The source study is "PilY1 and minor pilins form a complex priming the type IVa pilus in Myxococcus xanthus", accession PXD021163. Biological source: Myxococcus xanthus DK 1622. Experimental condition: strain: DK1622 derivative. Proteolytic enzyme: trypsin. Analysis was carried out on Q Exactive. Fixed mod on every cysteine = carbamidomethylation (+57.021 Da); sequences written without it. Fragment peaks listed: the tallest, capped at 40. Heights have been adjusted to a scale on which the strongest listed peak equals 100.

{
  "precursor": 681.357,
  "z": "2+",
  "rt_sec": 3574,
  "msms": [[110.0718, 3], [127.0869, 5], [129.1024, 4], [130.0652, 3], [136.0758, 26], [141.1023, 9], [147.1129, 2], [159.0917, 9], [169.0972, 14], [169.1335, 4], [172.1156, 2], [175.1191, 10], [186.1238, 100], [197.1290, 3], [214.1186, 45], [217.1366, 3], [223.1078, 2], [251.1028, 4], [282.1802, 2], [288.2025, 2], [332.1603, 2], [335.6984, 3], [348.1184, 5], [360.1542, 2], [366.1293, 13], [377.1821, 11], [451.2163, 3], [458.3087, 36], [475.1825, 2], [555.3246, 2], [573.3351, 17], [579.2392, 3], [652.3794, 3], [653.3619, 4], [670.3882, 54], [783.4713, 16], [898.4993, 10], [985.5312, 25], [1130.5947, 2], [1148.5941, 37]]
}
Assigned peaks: 136.0758 (imm Y), 175.1191 (y1), 186.1238 (a2), 214.1186 (b2), 223.1078 (int YS-CO), 251.1028 (int YS), 288.2025 (y2), 335.6984 (y6 2+), 348.1184 (int YSD-H2O), 360.1542 (b3-NH3), 366.1293 (int YSD), 377.1821 (b3), 458.3087 (y4), 573.3351 (y5), 579.2392 (b5), 653.3619 (y6-NH3), 670.3882 (y6), 783.4713 (y7), 898.4993 (y8), 985.5312 (y9), 1148.5941 (y10)
Suggested sequence: NVYSDLPN(deam)GIIR [99%]
Formula: C60H96N16O20; Monoisotopic mass: 1360.6987 Da; Matched intensity: 85%; Backbone bonds with an ion: 9 of 11; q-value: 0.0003; Protein: Protein-export membrane protein SecF (secF, Q1D3B7); Taxon: Myxococcus xanthus; Measured neutral mass: 1360.699 Da; Residues the ladder does not order: N1-V2, G9-I10